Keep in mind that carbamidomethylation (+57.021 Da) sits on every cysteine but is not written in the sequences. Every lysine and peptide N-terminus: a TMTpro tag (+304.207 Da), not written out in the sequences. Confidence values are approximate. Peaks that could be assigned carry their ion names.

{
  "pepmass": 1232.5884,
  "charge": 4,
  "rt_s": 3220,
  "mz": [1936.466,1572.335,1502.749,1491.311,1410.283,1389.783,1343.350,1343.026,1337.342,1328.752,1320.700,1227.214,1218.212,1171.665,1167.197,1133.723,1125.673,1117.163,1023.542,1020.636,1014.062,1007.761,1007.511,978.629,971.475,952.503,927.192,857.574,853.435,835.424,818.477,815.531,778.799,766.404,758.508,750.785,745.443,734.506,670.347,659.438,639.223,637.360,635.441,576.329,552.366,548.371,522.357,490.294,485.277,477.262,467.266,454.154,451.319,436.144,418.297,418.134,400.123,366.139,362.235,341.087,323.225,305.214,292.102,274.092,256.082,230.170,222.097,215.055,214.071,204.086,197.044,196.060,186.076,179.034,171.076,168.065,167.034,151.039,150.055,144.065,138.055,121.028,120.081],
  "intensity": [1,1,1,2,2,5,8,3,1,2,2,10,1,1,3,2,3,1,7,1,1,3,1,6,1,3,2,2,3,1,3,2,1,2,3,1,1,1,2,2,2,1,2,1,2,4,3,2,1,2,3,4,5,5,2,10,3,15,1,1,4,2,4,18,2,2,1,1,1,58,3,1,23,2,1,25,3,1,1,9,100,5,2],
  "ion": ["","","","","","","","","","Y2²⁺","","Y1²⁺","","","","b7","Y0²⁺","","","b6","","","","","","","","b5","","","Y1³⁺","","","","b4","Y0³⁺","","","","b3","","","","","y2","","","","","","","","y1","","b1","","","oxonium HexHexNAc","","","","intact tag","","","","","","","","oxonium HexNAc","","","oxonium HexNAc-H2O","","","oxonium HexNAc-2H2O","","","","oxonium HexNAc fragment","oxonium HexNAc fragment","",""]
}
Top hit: LLQVVYLHSNNITK carrying about 2677 Da of N-glycan of unsettled composition
Probability: 90%
Not ruled out: none close

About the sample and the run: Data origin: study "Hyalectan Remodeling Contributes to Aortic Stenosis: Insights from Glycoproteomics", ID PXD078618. Taxonomy: Homo sapiens. Recorded for this sample: material: aortic valve leaflet; extract: guanidine HCl extract, glycopeptide enriched (HILIC-Z); multiplexed groups: control valve, noncalcified and calcified regions of diseased valve, pooled reference. Enzymatic digestion was performed using trypsin. Instrument: Orbitrap Ascend, HCD.